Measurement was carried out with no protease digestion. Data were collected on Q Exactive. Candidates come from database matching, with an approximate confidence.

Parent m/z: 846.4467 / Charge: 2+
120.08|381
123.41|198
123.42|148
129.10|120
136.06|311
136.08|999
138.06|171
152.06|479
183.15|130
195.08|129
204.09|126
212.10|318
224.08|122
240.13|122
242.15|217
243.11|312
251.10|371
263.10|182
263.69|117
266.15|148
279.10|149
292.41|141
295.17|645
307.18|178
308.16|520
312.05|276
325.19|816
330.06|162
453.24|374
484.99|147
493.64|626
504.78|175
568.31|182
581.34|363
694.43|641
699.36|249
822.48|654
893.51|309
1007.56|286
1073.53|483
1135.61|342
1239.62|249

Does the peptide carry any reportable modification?
No reportable modification.

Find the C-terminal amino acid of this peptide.
The residue is leucine or isoleucine (L/I).

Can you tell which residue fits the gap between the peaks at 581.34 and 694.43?
The residue matching the gap of 113.09 is leucine or isoleucine (L/I), residue mass 113.08.

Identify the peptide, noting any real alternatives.
NPIQKIQANQFDYL
Confidence in the match: secure

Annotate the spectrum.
{"136.08": "imm(Y)", "325.19": "b3", "822.48": "b7", "295.17": "y2", "694.43": "b6", "308.16": "b3-NH3", "120.08": "imm(F)", "453.24": "b4", "581.34": "b5", "1135.61": "b10", "212.10": "b2", "243.11": "int(NQ)", "893.51": "b8", "1007.56": "b9", "699.36": "b12++", "1239.62": "y10", "242.15": "int(IQ)", "263.10": "int(FD)", "568.31": "b10++", "307.18": "b3-H2O", "195.08": "b2-NH3"}